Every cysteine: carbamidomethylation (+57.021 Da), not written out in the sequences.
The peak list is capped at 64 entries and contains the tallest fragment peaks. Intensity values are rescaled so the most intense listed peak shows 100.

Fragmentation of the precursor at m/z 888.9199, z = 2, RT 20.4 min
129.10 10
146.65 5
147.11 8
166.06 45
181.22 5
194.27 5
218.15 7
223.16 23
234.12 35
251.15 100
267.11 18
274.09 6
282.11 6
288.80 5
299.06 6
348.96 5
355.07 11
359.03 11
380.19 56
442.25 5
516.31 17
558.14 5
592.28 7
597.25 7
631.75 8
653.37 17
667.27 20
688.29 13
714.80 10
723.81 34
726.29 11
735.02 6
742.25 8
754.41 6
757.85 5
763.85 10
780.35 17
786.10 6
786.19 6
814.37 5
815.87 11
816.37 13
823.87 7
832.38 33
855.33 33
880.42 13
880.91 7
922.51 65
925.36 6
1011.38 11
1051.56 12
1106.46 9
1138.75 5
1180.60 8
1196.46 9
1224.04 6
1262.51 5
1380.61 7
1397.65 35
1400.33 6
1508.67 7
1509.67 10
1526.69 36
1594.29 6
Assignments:
mz,ion
147.11,y1
218.15,y2
516.31,y5
653.37,y6
754.41,y7
922.51,y9
1051.56,y10
1180.60,y11
1397.65,y13
1526.69,y14
763.85,y14 2+
832.38,y15 2+
251.15,b2
380.19,b3
597.25,b5
726.29,b6
855.33,b7
688.29,b12 2+
723.81,b13 2+
780.35,b14 2+
815.87,b15 2+
129.10,y1-H2O
1380.61,y13-NH3
1508.67,y14-H2O
1509.67,y14-NH3
823.87,y15-NH3 2+
1106.46,b10-H2O
714.80,b13-H2O 2+
223.16,a2
267.11,HE internal
592.28,PATHNA internal
816.37,b15 2+ M+1
Best hit: IHEGCEEPATHNALAK (0.99)
Monoisotopic mass: 1775.8261 Da
Precursor error: -0.5 ppm
Explained intensity: 69%
Cleavages seen: 13 of 15
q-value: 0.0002
Observed mass: 1775.825 Da
Residues the ladder does not order: G4-C5, P8-A9

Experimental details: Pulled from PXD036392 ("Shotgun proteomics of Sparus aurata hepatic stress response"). Source organism: Sparus aurata. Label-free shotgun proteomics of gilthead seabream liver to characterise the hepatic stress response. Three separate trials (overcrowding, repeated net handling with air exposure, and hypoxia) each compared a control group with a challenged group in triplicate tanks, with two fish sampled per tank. Protease used: trypsin. Acquisition instrument: Q Exactive.